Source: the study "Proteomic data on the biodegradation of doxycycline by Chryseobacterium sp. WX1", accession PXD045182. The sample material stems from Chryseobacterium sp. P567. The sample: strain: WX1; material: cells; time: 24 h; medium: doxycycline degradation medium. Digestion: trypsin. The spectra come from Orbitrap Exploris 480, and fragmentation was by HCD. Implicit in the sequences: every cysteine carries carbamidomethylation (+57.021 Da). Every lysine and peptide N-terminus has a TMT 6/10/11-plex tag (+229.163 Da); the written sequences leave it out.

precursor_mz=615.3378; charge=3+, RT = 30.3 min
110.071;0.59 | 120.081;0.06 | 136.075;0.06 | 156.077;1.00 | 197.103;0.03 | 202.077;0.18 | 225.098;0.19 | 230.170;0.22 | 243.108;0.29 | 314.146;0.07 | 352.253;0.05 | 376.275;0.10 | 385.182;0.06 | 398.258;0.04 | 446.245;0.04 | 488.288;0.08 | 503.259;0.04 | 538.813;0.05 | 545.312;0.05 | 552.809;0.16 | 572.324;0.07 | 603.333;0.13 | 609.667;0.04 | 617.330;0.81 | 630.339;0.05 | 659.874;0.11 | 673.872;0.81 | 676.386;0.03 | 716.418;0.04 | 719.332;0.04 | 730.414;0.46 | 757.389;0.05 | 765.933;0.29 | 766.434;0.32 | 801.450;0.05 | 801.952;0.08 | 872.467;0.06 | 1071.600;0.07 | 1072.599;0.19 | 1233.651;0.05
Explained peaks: y1 (156.077) | y2 (243.108) | y3 (314.146) | y4 (385.182) | b4^2 (488.288) | b5^2 (552.809) | b6 (1233.651) | b6^2 (617.330) | b7^2 (673.872) | b8^2 (730.414) | b9^2 (765.933) | b10^2 (801.450) | y2-H2O (225.098) | precursor-NH3^3 (609.667) | imm. H (110.071) | intact tag (230.170) | b9^2 M+1 (766.434) | b10^2 M+1 (801.952)
Likeliest peptide: KQMEEELLAASH
Conf.: confident, 99%
Modified residues: only the fixed ones
Molecular formula: C74[13C]8H136N18[15N]2O25S
Calculated monoisotopic mass: 1842.9915 Da
Precursor mass error: +0.0 ppm
Intensity explained: 78%
Cleavages seen: 8 of 11
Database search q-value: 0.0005
Source protein: Efflux RND transporter permease subunit (EU348_06050, A0A411DK92)
Order taken from the database: K1-E4